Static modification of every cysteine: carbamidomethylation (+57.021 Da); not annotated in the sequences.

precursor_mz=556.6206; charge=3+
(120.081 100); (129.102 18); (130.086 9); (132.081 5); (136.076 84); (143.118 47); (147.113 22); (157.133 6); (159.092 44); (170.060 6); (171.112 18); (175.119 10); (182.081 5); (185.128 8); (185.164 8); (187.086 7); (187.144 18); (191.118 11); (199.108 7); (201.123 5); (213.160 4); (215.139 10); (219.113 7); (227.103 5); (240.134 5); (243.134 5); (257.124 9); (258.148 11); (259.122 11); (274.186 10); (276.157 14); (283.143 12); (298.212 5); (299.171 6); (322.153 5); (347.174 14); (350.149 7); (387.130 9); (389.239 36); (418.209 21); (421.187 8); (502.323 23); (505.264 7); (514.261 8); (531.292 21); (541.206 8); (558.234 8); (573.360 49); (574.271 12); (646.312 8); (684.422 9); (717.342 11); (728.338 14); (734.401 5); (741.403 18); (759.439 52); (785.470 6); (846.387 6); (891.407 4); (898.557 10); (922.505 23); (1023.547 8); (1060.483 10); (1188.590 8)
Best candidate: AVQQM[+15.9949]ATYWAILEK (99%)
Modified residues: oxidation on M5
Formula: C76H118N18O22S
Calculated monoisotopic mass: 1666.8389 Da
Precursor mass error: +0.7 ppm
Cleavages seen: 11 of 13
Annotated peaks: {"136.076": "imm. Y", "759.439": "y6", "573.360": "y5", "143.118": "a2", "159.092": "imm. W", "389.239": "y3", "922.505": "y7", "502.323": "y4", "147.113": "y1", "129.102": "y1-H2O", "171.112": "b2", "276.157": "y2", "728.338": "b7-H2O", "574.271": "b5", "258.148": "y2-H2O", "215.139": "int LE-CO", "257.124": "int QQ", "130.086": "y1-NH3", "185.128": "int AI", "1023.547": "y8", "421.187": "int YWA", "350.149": "int YW", "299.171": "b3", "157.133": "int AI-CO", "322.153": "int YW-CO", "298.212": "int AIL", "243.134": "int LE", "891.407": "b8-H2O"}

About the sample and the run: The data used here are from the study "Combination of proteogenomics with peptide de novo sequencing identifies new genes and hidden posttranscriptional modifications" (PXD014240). Sample from Sordaria macrospora. Experimental condition: strain: R19027 (wild type); genotype: wild type; genome: PRJNA391581; material: mycelium; time: 7 days; medium: BMM liquid medium; method: trypsin digestion, pH 8. The proteins underwent trypsin digestion.